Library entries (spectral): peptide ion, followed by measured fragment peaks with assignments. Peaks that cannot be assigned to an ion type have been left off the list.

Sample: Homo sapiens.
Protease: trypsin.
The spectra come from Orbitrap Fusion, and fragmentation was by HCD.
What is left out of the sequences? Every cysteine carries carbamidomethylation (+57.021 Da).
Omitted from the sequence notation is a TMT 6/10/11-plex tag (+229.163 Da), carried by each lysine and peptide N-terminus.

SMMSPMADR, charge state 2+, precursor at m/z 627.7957
1) 158.092 17% "y1-NH3"
2) 175.118 100% "y1"
3) 230.170 77% "intact tag"
4) 273.117 8% "y2-NH3"
5) 317.202 17% "b1"
6) 344.155 7% "y3-NH3"
7) 415.163 6% "int(PMAD)"
8) 420.249 6% "a2"
9) 448.241 18% "b2"
10) 551.282 7% "a3"
11) 572.246 11% "y5-NH3"
12) 579.280 22% "b3"
13) 589.275 11% "y5"
14) 638.317 7% "a4"
15) 648.304 18% "b4-H2O"
16) 666.314 41% "b4"
17) 676.306 11% "y6"
18) 894.410 9% "b6"
19) 938.396 8% "y8"
20) 1080.459 15% "b8"
How sure: near certain